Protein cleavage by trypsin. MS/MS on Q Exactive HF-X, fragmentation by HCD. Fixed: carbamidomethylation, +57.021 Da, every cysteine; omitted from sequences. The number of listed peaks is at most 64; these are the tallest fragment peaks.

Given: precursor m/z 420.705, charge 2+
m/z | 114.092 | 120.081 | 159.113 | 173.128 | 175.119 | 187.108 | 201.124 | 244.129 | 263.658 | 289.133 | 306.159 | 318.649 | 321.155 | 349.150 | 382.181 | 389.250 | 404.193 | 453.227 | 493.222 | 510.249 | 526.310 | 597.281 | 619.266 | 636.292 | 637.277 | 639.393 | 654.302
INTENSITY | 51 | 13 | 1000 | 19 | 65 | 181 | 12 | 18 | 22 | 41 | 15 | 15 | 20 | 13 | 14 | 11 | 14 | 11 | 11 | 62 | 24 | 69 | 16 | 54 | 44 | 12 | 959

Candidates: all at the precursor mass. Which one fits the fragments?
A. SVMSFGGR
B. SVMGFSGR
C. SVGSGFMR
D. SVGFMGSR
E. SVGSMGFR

C = SVGSGFMR. Matched b and y ions: 3 for A, 3 for B, 8 for C, 5 for D and 6 for E.

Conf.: very strong
What each peak is: 175.119 (y1), 306.159 (y2), 453.227 (y3), 510.249 (y4), 597.281 (y5), 654.302 (y6), 187.108 (b2), 244.129 (b3), 289.133 (y2-17), 493.222 (y4-17), 636.292 (y6-18), 637.277 (y6-17), 318.649 (y6-18^2), 159.113 (a2), 349.150 (internal GSGF), 120.081 (immonium F)